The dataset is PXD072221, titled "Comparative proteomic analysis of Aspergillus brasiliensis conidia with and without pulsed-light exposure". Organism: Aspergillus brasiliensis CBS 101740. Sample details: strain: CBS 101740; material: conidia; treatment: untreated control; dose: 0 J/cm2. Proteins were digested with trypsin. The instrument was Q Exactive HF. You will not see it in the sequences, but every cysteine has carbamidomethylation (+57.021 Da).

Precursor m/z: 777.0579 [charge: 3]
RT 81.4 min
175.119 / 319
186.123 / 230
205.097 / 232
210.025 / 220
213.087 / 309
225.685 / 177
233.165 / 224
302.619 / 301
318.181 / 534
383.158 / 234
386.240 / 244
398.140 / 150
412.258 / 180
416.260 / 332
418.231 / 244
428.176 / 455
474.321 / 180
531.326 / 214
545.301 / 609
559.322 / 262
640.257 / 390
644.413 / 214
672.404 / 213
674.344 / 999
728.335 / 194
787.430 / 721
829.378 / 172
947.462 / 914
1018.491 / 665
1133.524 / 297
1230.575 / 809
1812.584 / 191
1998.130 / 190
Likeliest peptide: FGLLAGLPTDNPDACLEEIQR
Reliability: 0.99
Could also be: none in contention
Mods: only the fixed ones; Precursor error: +4.2 ppm; Matched intensity: 75%; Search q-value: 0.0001; Species: Aspergillus brasiliensis; Precursor neutral mass: 2328.152 Da; Residues whose order the peaks leave open: F1-G2, L4-G6, P8-N11, I19-Q20
Identified fragments:
y5	674.344
y7	947.462
y10	1230.575
y6	787.430
y8	1018.491
y4	545.301
b3	318.181
int PTDN	428.176
int PTDNPD	640.257
y3	416.260
y1	175.119
int PD	213.087
y9	1133.524
b6	559.322
b2	205.097
a6	531.326
a7	644.413
b7	672.404
y14 2+	829.378